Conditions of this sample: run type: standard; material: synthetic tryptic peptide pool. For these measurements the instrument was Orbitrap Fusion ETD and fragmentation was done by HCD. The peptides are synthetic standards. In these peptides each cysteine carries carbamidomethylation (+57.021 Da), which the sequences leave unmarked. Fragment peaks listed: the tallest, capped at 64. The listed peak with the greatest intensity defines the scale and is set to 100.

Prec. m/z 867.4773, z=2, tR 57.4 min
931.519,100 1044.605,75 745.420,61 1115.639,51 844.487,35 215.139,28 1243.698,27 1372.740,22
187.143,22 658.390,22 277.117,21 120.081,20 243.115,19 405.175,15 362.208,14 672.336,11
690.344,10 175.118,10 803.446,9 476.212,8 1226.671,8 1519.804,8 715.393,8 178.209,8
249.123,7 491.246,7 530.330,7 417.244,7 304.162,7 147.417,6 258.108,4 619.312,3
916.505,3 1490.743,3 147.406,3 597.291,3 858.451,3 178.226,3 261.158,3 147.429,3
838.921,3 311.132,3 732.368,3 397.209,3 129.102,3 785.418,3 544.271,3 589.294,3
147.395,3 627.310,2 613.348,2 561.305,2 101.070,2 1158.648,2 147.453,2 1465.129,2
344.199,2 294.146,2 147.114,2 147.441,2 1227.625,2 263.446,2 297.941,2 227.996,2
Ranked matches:
  TLFEQALSVSGALLER (very strong, 99%)
Modified residues: none | Chemical formula: C77H128N20O25 | Calculated monoisotopic mass: 1732.9359 Da | Mass error: +2.4 ppm | Intensity explained: 84% | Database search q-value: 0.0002 | Observed mass: 1732.940 Da | Residues the ladder does not order: T1-L2, G11-A12
Peak labels: y9 (931.519), y10 (1044.605), y7 (745.420), y11 (1115.639), y8 (844.487), b2 (215.139), y12 (1243.698), y13 (1372.740), a2 (187.143), y6 (658.390), internal FE (277.117), imm F (120.081), internal FEQ (405.175), b3 (362.208), b6-H2O (672.336), b6 (690.344), y1 (175.118), internal FEQA (476.212), y12-NH3 (1226.671), y14 (1519.804), internal FE-CO (249.123), b4 (491.246), y4 (530.330), y3 (417.244), y2 (304.162), internal EQ (258.108), b5 (619.312), internal LF (261.158), b7-H2O (785.418), y12-H2O 2+ (613.348), imm Q (101.070), b3-H2O (344.199)